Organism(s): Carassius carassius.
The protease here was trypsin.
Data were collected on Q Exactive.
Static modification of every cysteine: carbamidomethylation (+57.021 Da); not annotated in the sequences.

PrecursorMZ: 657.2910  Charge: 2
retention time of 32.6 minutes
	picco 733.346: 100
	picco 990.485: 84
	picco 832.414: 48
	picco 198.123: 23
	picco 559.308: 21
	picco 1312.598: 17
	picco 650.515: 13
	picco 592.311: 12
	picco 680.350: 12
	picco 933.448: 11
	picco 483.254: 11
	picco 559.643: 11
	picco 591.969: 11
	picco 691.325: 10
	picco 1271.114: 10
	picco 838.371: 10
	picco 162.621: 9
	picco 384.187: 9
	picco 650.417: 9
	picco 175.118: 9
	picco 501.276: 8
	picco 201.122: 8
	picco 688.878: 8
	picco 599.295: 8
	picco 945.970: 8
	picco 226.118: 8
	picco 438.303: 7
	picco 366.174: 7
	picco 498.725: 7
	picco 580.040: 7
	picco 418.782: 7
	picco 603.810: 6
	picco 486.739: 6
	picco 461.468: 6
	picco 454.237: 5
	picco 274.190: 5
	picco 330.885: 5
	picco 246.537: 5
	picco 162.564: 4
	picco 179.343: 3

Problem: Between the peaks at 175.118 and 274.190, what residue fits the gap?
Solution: The step is 99.072; valine (V) has residue mass 99.068 and matches it.

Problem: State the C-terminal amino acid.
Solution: R (arginine).

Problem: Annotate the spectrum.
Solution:
| m/z | ion |
|---|---|
| 175.118 | y1 |
| 274.190 | y2 |
| 733.346 | y6 |
| 832.414 | y7 |
| 990.485 | y9 |
| 486.739 | y9-H2O(2+) |
| 226.118 | b3-H3PO4 |
| 384.187 | b5-H3PO4 |
| 483.254 | b6-H3PO4 |
| 201.122 | int TV |

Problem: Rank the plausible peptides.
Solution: GS(+79.97)VGTVSDQEVR, 99%

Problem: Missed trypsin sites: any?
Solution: Zero missed sites.